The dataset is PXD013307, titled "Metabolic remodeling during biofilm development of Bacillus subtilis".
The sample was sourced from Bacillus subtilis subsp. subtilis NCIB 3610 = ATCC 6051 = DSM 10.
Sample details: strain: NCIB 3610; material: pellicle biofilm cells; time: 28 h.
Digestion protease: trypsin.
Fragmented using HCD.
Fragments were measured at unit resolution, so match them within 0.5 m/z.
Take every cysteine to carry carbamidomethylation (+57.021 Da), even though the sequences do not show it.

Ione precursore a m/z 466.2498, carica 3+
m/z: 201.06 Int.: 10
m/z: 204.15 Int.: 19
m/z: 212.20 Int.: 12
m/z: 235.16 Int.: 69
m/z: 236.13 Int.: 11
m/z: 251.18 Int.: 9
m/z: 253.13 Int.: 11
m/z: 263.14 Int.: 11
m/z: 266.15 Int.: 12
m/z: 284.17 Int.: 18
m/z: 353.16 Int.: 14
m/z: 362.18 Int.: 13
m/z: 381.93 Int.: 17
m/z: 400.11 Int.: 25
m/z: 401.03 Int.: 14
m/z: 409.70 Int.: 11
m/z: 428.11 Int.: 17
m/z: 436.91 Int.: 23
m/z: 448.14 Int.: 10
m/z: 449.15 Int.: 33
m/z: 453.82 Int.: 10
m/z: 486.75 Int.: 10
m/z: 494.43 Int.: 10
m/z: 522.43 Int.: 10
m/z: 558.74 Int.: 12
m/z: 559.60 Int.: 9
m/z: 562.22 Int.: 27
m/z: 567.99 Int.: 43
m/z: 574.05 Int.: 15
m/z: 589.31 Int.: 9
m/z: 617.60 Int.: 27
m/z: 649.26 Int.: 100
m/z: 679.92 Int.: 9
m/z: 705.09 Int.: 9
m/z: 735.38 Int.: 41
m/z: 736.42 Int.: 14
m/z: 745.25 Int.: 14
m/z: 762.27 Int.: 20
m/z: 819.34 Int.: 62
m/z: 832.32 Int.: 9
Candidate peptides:
  YVFDHPLIQHK: 0.99
PTMs: none
Calculated monoisotopic mass: 1395.7299 Da
Explained intensity: 29%
Bonds covered: 4 of 10
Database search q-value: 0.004
Termini: one end was not made by the enzyme
Annotated peaks: 235.16 = a2 | 263.14 = b2 | 266.15 = y2-18 | 284.17 = y2 | 436.91 = y7^2 or b7^2 | 494.43 = y8^2 | 567.99 = y9^2 | 735.38 = y6 | 736.42 = y6 13C